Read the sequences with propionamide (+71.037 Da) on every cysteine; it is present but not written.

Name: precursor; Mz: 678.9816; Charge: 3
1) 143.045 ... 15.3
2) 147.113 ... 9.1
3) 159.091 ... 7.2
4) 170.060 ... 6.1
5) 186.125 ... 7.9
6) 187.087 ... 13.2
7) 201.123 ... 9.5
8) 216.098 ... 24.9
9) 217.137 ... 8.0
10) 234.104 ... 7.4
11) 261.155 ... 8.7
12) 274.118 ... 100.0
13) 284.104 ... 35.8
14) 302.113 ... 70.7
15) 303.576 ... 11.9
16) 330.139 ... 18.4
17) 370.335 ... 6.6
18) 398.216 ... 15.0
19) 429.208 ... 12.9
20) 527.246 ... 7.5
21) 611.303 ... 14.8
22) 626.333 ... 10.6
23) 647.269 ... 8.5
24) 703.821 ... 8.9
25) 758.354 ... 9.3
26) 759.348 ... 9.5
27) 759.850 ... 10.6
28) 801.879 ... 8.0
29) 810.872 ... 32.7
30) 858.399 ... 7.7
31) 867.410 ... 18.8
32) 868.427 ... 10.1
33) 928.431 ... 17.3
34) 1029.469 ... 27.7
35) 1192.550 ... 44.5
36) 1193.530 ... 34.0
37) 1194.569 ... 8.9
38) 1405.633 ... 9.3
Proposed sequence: DWLSQNVYTCQVEHNK
How sure: 0.99
Not ruled out: -
PTMs: only the fixed ones; Molecular formula: C88H131N25O29S; Precursor error: -1.7 ppm; Bonds covered: 10 of 15; Observed mass: 2033.923 Da; Order not fixed by the main ion series: D1-W2, S4-Q5, N6-V7, C10-Q11, V12-E13
Ion assignments:
147.113 → y1
159.091 → W immonium
201.123 → LS internal
216.098 → SQ internal
261.155 → y2
274.118 → a2
284.104 → b2-H2O
302.113 → b2
330.139 → SQN internal
398.216 → y3
429.208 → SQNV internal
626.333 → y5
758.354 → y12-H2O²⁺
801.879 → y13-H2O²⁺
810.872 → y13²⁺
858.399 → y14-H2O²⁺
867.410 → y14²⁺
928.431 → y7
1029.469 → y8
1192.550 → y9
1405.633 → y11

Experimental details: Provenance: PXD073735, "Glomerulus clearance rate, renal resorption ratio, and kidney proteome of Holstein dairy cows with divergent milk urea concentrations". This one is from Bos taurus. Recorded for this sample: strain: German Holstein; material: kidney cortex and medulla; medium: total mixed ration, 15% crude protein. Protein cleavage by trypsin. What were the spectra measured on? Q Exactive HF.